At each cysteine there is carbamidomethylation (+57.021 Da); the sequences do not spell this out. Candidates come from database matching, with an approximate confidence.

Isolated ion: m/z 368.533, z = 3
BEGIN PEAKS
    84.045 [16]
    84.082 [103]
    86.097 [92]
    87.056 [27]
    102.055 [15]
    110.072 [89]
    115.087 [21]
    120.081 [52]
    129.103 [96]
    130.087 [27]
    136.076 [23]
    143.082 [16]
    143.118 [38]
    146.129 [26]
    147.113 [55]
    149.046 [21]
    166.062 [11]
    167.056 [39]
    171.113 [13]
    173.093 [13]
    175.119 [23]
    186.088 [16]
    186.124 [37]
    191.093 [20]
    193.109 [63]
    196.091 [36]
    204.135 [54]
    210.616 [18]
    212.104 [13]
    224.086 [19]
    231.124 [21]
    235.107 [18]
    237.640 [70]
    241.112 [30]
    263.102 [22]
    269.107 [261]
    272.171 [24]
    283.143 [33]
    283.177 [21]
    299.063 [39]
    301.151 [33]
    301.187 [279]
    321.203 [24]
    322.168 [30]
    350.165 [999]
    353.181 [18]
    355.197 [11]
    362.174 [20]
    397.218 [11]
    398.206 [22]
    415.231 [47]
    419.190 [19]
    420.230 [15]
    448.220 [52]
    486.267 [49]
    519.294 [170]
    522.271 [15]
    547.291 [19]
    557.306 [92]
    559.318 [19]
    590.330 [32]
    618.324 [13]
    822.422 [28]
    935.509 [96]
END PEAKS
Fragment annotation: 84.082 imm(K-NH3), 87.056 imm(N), 120.081 imm(F), 129.103 y1-H2O+, 130.087 y1-NH3+, 147.113 y1+, 186.124 b2+, 204.135 y2+, 283.143 b3-H2O+, 283.177 y3-H2O+, 301.151 b3+, 301.187 y3+, 362.174 internal DFV, 397.218 y4-H2O+, 398.206 y4-NH3+, 415.231 y4+, 448.220 b4+, 486.267 y5+, 519.294 a5+, 547.291 b5+, 557.306 y6+, 590.330 a6+, 618.324 b6+
Best candidate: GKDFVAANPGK, 0.99
PTMs: none | Share of listed intensity explained: 36% | Cleavages seen: 9 of 10 | Order not fixed by the main ion series: G1-K2

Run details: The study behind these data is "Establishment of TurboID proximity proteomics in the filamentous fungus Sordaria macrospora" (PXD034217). Species: Sordaria macrospora. The sample: material: mycelium; medium: Sordaria Westergaard's medium with 50 nM biotin and 40 mg/L arginine; time: 4 days growth; treatment: biotin boost 10 µM, 30 min; extract: biotin affinity purification (Strep-Tactin). Cleavage enzyme: trypsin. The mass spectrometer was Q Exactive HF. Fragments with a clear isotope pattern were recalculated as singly charged ions.